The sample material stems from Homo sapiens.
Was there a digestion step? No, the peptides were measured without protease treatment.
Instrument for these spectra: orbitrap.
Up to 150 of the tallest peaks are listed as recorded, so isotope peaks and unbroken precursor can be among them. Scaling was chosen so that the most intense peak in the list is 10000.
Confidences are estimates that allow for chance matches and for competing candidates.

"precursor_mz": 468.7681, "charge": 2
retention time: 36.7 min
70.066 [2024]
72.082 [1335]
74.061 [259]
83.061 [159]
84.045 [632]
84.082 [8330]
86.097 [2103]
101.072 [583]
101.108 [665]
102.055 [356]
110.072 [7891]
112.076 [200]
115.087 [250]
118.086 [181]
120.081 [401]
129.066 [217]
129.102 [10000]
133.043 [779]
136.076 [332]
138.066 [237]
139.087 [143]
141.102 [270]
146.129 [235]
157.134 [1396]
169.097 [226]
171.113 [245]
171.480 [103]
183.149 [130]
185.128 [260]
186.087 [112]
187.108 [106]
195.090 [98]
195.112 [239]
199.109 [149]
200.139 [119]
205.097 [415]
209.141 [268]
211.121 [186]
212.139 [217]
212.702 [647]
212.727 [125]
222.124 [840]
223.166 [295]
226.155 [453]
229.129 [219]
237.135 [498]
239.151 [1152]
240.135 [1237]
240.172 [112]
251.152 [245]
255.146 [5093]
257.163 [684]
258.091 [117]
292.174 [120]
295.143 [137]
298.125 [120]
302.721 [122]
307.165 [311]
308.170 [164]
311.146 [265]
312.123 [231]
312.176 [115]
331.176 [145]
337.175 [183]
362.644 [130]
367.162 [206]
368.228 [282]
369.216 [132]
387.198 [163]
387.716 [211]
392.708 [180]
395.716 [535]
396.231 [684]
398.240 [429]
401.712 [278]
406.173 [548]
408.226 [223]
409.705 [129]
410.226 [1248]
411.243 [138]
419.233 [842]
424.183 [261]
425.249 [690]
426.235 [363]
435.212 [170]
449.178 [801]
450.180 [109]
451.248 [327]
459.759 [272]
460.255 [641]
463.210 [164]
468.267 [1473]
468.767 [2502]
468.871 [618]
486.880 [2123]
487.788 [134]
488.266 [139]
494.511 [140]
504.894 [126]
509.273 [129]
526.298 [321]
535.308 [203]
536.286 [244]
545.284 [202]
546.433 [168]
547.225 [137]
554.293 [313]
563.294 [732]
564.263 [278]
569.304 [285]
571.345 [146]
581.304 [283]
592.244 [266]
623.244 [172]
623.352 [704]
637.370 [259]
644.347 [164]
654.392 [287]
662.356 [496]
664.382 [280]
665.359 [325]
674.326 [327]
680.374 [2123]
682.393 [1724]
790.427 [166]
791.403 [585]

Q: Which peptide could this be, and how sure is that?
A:
1. KQGPTGIHV, very high, 99%

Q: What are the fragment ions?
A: 70.07 is P immonium, 72.08 is V immonium, 74.06 is T immonium, 84.05 is Q-NH3 immonium, 84.08 is K-NH3 immonium, 86.10 is L/I immonium, 101.07 is Q immonium, 101.11 is a(1), 110.07 is H immonium, 118.09 is y(1), 171.11 is internal GI, 186.09 is internal QG, 199.11 is internal PT, 237.14 is y(2)-H2O, 239.15 is b(2)-H2O, 240.14 is b(2)-NH3, 251.15 is internal IH, 255.15 is y(2), 257.16 is b(2), 308.17 is internal GIH, 312.18 is y(6)++, 368.23 is y(3), 369.22 is internal PTGI, 395.72 is y(8)-H2O++, 401.71 is b(8)-NH3++, 410.23 is b(8)++, 411.24 is b(4), 425.25 is y(4), 459.76 is prec-H2O++, 460.26 is prec-NH3++, 468.77 is prec++, 526.30 is y(5), 569.30 is b(6), 623.35 is y(6), 654.39 is a(7), 662.36 is y(7)-H2O, 664.38 is b(7)-H2O, 665.36 is b(7)-NH3, 680.37 is y(7), 682.39 is b(7), 790.43 is y(8)-H2O, 791.40 is y(8)-NH3

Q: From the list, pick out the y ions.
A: y1, y2, y3, y4, y5, y6 and y7.